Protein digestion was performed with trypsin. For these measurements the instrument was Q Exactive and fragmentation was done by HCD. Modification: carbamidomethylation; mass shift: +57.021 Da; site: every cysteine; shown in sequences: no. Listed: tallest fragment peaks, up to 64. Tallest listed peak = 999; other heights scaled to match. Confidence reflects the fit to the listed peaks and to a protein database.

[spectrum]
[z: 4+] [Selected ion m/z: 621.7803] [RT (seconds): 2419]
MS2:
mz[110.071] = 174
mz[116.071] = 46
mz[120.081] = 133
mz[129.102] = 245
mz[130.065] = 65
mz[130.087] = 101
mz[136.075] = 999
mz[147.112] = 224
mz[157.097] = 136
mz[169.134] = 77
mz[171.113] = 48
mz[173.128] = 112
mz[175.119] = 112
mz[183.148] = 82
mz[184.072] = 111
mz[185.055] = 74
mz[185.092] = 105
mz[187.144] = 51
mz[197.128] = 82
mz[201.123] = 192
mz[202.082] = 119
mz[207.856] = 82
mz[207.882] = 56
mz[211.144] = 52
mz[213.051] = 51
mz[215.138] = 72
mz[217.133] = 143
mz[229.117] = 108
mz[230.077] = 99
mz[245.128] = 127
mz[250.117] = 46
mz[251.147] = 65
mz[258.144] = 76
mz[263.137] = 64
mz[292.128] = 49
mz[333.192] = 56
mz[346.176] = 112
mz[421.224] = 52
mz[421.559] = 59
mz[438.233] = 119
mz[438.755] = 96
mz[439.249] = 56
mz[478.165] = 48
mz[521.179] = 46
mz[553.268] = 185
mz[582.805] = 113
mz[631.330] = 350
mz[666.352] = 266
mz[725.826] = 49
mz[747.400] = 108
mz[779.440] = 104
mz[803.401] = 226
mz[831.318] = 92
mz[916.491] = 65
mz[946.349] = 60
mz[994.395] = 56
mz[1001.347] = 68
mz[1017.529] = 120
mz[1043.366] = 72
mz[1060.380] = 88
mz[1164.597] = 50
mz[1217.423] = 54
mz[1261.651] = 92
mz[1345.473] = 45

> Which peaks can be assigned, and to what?
147.112	y1 +K
438.233	y3 +YQ
553.268	y4 +D
666.352	y5 +I
803.401	y6 +H
916.491	y7 +L
1017.529	y8 +T
1164.597	y9 +F
582.805	y9^2+
1261.651	y10 +P
631.330	y10^2+
421.224	y10^3+
230.077	b2 +ND
946.349	b9
1060.380	b10 +N
129.102	y1-H2O
130.087	y1-NH3
258.144	y2-NH3
213.051	b2-NH3
1043.366	b10-NH3
202.082	a2
187.144	internal TL-CO
197.128	internal TL-H2O
201.123	internal ID-CO
215.138	internal TL
217.133	internal PF-CO
229.117	internal ID
245.128	internal PF
251.147	internal LH
292.128	internal YQ
346.176	internal PFT
110.071	immonium H
120.081	immonium F
136.075	immonium Y
421.559	y10^3+ isotope

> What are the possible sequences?
NDDGRGDESNYPFTLHIDYQK (0.99)

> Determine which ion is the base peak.
m/z 136.075: immonium Y, the immonium ion of tyrosine.

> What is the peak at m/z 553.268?
Assignment for m/z 553.268: y4, i.e. the last 4 residues (DYQK), charge 1+.